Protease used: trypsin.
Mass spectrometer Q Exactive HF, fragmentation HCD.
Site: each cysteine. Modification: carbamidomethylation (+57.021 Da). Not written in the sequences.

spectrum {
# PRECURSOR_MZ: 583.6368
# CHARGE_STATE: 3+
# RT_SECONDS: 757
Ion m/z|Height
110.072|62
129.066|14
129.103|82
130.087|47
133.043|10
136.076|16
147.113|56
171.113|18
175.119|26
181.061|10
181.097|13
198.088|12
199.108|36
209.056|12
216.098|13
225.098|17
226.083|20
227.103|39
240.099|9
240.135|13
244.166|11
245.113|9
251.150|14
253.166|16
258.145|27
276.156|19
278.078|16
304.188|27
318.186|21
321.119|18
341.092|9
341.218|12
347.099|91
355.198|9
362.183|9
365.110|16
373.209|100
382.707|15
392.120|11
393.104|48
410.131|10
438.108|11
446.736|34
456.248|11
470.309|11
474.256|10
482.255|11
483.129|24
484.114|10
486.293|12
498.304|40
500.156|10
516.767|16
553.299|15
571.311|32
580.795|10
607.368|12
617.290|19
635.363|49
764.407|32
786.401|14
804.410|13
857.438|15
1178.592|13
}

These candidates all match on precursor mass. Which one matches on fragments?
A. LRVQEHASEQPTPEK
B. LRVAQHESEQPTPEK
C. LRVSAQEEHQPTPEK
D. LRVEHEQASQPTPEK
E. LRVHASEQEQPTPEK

Pick D, LRVEHEQASQPTPEK. In terms of matched b and y ions, the counts are 6 for A, 6 for B, 6 for C, 15 for D and 6 for E.

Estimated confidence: 99%
Labelled peaks: [(373.209, "y(3)+"), (129.103, "y(1)-H2O+"), (110.072, "imm H"), (147.113, "y(1)+"), (635.363, "b(5)+"), (130.087, "y(1)-NH3+"), (498.304, "b(4)+"), (227.103, "internal-PE"), (199.108, "internal-PT"), (446.736, "b(7)++"), (764.407, "b(6)+"), (571.311, "y(5)+"), (258.145, "y(2)-H2O+"), (318.186, "b(5)++"), (276.156, "y(2)+"), (171.113, "internal-PT-CO"), (253.166, "b(2)-NH3+"), (516.767, "b(9)-H2O++"), (857.438, "y(8)+"), (553.299, "y(5)-H2O+"), (382.707, "b(6)++"), (786.401, "y(7)+"), (1178.592, "b(10)+"), (216.098, "internal-SQ"), (181.097, "internal-PT-H2O"), (198.088, "internal-SQ-H2O"), (607.368, "a(5)+"), (482.255, "b(8)++"), (456.248, "y(4)-H2O+"), (470.309, "a(4)+"), (474.256, "y(4)+"), (580.795, "b(10)-H2O++"), (355.198, "y(3)-H2O+")]